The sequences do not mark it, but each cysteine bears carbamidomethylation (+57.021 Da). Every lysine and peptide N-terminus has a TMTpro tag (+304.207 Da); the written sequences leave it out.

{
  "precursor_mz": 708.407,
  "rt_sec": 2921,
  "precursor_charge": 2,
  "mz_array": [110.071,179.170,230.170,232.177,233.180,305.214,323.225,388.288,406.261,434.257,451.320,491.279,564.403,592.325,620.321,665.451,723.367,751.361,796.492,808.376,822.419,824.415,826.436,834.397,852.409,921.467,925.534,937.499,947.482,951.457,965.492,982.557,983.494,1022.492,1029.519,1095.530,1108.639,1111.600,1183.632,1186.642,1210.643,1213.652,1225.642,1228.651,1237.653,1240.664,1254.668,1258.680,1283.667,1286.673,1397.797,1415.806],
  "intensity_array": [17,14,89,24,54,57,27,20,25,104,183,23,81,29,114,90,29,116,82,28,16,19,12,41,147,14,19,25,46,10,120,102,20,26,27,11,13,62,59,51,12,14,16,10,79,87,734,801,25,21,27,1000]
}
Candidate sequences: {"EGEMTLK": "99%"}
PTMs: only the fixed ones; Formula: C49[13C]14H108N10[15N]4O19S; Theoretical neutral mass: 1414.7987 Da; Matched intensity: 50%; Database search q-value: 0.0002; Source protein: Proteasome subunit alpha type-4 (Psma4, P21670); Precursor neutral mass: 1414.799 Da
Peak labels: 305.214 [cleaved tag], 406.261 [a1], 434.257 [b1], 451.320 [y1], 491.279 [b2], 564.403 [y2], 592.325 [a3], 620.321 [b3], 665.451 [y3], 723.367 [a4], 751.361 [b4], 796.492 [y4], 824.415 [a5], 834.397 [b5-H2O], 852.409 [b5], 925.534 [y5], 937.499 [a6], 947.482 [b6-H2O], 965.492 [b6], 982.557 [y6], 1415.806 [p]

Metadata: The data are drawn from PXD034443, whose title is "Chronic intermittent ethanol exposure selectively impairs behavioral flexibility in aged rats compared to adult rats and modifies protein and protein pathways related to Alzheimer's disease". The sample material stems from Rattus norvegicus. Conditions of this sample: material: hippocampus; time: aged (70 weeks old at start); tmt mix: ethanol gavage and water gavage rats; fraction: 22. The proteins had been digested by trypsin. Mass spectrometer used: Q Exactive HF.